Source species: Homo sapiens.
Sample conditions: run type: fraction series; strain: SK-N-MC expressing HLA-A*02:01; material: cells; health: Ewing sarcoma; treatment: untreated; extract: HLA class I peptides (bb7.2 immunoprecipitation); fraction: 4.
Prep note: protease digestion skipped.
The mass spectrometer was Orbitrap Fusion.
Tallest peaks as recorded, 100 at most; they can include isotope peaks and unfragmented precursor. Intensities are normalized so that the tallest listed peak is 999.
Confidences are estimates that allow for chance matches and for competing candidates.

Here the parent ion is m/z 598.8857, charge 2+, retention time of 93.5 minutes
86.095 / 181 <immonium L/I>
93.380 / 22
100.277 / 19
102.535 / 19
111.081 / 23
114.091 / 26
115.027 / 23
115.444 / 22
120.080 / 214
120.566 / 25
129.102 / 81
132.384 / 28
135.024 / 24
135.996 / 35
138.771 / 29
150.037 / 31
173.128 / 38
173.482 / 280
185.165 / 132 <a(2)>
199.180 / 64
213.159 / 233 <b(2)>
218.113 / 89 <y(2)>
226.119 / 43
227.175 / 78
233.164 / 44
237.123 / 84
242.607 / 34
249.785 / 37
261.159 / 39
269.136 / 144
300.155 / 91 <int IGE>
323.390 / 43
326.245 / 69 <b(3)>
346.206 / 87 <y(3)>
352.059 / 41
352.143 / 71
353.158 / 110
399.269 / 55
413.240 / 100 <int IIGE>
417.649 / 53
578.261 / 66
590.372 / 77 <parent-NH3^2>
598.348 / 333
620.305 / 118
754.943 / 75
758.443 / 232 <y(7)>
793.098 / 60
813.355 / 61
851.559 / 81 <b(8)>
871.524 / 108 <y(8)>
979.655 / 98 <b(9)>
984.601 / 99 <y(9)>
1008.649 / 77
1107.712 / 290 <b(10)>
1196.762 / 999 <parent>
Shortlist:
1. VLIIGELLKQA	firm
Share of listed intensity explained: 53%
Backbone bonds with an ion: 6 of 10
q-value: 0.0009
Neutral mass: 1195.757 Da
Stretches of unproven order: V1-L2, G5-L8